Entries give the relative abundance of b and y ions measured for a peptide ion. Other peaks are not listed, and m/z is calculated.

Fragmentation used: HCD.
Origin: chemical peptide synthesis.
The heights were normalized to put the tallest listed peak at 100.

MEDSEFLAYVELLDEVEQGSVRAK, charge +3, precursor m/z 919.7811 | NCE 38
147.113 6 y(1)
261.090 67 b(2)
374.251 17 y(3)
376.117 42 b(3)
463.149 7 b(4)
473.319 10 y(4)
560.352 14 y(5)
617.373 60 y(6)
745.432 55 y(7)
836.449 5 y(15)(2+)
852.344 4 b(7)
874.474 69 y(8)
923.382 6 b(8)
973.543 52 y(9)
1102.585 74 y(10)
1217.612 100 y(11)
1330.696 70 y(12)
1443.780 45 y(13)
1572.823 41 y(14)
1671.891 20 y(15)
1834.954 13 y(16)
1905.992 6 y(17)

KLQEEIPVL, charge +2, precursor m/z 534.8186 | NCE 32
132.102 18 y(1)
231.170 3 y(2)
242.186 1 b(2)
314.669 2 b(5)(2+)
328.223 18 y(3)
370.245 3 b(3)
371.211 1 b(6)(2+)
419.737 2 b(7)(2+)
441.307 1 y(4)
499.287 3 b(4)
628.330 23 b(5)
741.414 100 b(6)
838.467 2 b(7)
937.535 11 b(8)

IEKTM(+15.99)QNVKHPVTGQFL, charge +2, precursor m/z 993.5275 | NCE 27
279.170 7 y(2)
472.277 11 b(4)
565.298 21 y(5)
711.382 11 b(12)(2+)
761.419 100 y(7)
761.906 25 b(13)(2+)
854.446 55 b(15)(2+)
872.464 45 y(15)(2+)
898.478 34 y(8)
927.980 51 b(16)(2+)
936.985 29 y(16)(2+)
960.482 13 b(8)
1026.573 19 y(9)
1088.577 26 b(9)
1125.641 12 y(10)
1225.636 25 b(10)
1239.684 11 y(11)
1421.757 16 b(12)
1615.826 10 y(14)

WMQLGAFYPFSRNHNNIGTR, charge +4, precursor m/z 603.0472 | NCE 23
175.119 2 y(1)
318.127 16 b(2)
333.188 2 y(3)
406.212 1 y(7)(2+)
446.186 14 b(3)
471.576 35 y(12)(3+)
525.931 10 y(13)(3+)
541.284 2 y(9)(2+)
559.270 6 b(4)
560.315 2 y(5)
574.953 4 y(14)(3+)
584.800 6 y(10)(2+)
617.640 46 y(16)(3+)
655.334 34 y(17)(3+)
658.334 7 y(11)(2+)
687.328 7 b(6)
698.021 50 y(18)(3+)
706.861 100 y(12)(2+)
741.701 32 y(19)(3+)
788.392 18 y(13)(2+)
834.397 14 b(7)
861.927 9 y(14)(2+)
925.956 19 y(16)(2+)
982.498 5 y(17)(2+)

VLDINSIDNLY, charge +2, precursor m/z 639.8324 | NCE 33
182.081 100 y(1)
213.160 24 b(2)
295.165 19 y(2)
328.187 61 b(3)
441.271 11 b(4)
555.314 16 b(5)
642.346 30 b(6)
755.430 6 b(7)
870.457 21 b(8)
984.500 19 b(9)
1097.584 10 b(10)

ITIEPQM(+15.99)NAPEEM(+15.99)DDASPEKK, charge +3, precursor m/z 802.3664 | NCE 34
147.113 9 y(1)
215.139 100 b(2)
275.208 34 y(2)
328.223 4 b(3)
330.190 1 y(6)(2+)
387.703 1 y(7)(2+)
404.250 4 y(3)
457.266 14 b(4)
501.303 71 y(4)
518.734 3 y(9)(2+)
583.256 2 y(10)(2+)
588.335 25 y(5)
647.777 2 y(11)(2+)
659.372 36 y(6)
682.377 4 b(6)
696.303 26 y(12)(2+)
731.822 7 y(13)(2+)
774.399 24 y(7)
788.843 2 y(14)(2+)
829.412 2 b(7)
862.361 3 y(15)(2+)
889.426 22 y(8)
926.390 4 y(16)(2+)
974.917 27 y(17)(2+)
1014.492 2 b(9)
1036.462 11 y(9)
1039.438 2 y(18)(2+)
1095.980 1 y(19)(2+)
1146.504 2 y(20)(2+)
1165.504 10 y(10)
1294.547 4 y(11)
1391.599 44 y(12)
1462.637 6 y(13)
1576.680 5 y(14)
1723.715 2 y(15)

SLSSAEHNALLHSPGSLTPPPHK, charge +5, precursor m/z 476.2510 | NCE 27
147.113 7 y(1)
201.123 34 b(2)
284.172 7 y(2)
288.169 51 y(5)(2+)
338.692 2 y(6)(2+)
381.224 20 y(3)
478.277 53 y(4)
515.788 3 y(10)(2+)
575.330 100 y(5)
630.820 3 b(12)(2+)
674.336 9 b(13)(2+)
676.378 11 y(6)
751.373 30 b(15)(2+)
794.889 15 b(16)(2+)

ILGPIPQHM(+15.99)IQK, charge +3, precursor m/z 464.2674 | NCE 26
147.113 8 y(1)
227.175 20 b(2)
275.171 2 y(2)
284.197 2 b(3)
381.250 3 b(4)
449.234 58 y(7)(2+)
505.776 3 y(8)(2+)
535.291 1 y(4)
554.303 8 y(9)(2+)
582.813 100 y(10)(2+)
639.355 35 y(11)(2+)
672.350 4 y(5)
800.408 1 y(6)
897.461 47 y(7)
1010.545 2 y(8)

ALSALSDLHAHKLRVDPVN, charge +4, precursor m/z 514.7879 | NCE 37
133.061 100 y(1)
185.128 49 b(2)
232.129 3 y(2)
272.160 16 b(3)
329.182 14 y(3)
343.198 2 b(4)
429.242 1 y(11)(3+)
444.209 1 y(4)
456.282 1 b(5)
539.312 2 y(9)(2+)
571.985 1 y(15)(3+)
574.830 1 y(10)(2+)
643.360 5 y(11)(2+)
699.378 2 y(6)
699.902 7 y(12)(2+)
757.415 3 y(13)(2+)
757.434 3 b(14)(2+)
800.931 16 y(14)(2+)
812.462 5 y(7)
857.473 12 y(15)(2+)
892.992 2 y(16)(2+)
936.508 1 y(17)(2+)
940.557 4 y(8)
1077.616 6 y(9)
1148.653 5 y(10)
1285.712 1 y(11)

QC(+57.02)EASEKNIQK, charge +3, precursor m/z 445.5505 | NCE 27
147.113 48 y(1)
275.171 7 y(2)
315.700 18 y(5)(2+)
423.738 81 y(7)(2+)
459.256 100 y(8)(2+)
502.298 28 y(4)
523.777 82 y(9)(2+)
603.793 38 y(10)(2+)
630.393 18 y(5)
846.468 7 y(7)

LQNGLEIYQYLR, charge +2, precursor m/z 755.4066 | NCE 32
175.119 24 y(1)
242.150 77 b(2)
288.203 11 y(2)
356.193 9 b(3)
413.214 10 b(4)
451.266 20 y(3)
526.298 3 b(5)
579.325 24 y(4)
655.341 3 b(6)
698.865 1 y(11)(2+)
742.388 68 y(5)
768.425 1 b(7)
855.472 53 y(6)
931.488 1 b(8)
984.515 76 y(7)
1097.599 19 y(8)
1154.620 38 y(9)
1268.663 100 y(10)
1396.722 1 y(11)